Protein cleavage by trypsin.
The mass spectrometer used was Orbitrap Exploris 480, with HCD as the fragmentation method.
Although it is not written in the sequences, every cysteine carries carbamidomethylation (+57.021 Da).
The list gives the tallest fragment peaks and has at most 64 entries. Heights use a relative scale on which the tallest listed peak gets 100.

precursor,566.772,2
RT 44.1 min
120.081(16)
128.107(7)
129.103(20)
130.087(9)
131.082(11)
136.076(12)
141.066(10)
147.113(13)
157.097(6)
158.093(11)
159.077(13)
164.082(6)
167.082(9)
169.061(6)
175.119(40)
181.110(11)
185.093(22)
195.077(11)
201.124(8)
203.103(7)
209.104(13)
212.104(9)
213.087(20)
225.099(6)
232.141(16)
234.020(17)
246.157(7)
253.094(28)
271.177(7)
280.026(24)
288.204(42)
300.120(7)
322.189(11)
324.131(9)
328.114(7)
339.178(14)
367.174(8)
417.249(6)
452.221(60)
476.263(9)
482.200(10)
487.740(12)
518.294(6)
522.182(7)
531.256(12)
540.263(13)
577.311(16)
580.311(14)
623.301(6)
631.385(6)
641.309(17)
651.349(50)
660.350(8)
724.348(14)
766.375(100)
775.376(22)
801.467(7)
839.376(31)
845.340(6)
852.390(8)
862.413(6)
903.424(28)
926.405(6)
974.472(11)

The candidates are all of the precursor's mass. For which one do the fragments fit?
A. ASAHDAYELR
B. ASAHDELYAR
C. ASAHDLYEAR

ASAHDAYELR, labeled A.

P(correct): 0.99
Labelled peaks: 131.082 [a2]; 136.076 [imm Y]; 141.066 [b2-H2O]; 158.093 [y1-NH3]; 159.077 [b2]; 175.119 [y1]; 181.110 [internal AH-CO]; 209.104 [internal AH]; 212.104 [b3-H2O]; 225.099 [internal HD-CO]; 253.094 [internal HD]; 271.177 [y2-NH3]; 288.204 [y2]; 324.131 [internal AHD]; 339.178 [a4]; 367.174 [b4]; 417.249 [y3]; 452.221 [y7++]; 482.200 [b5]; 487.740 [y8++]; 531.256 [y9++]; 580.311 [y4]; 651.349 [y5]; 766.375 [y6]; 845.340 [b8]; 974.472 [y8]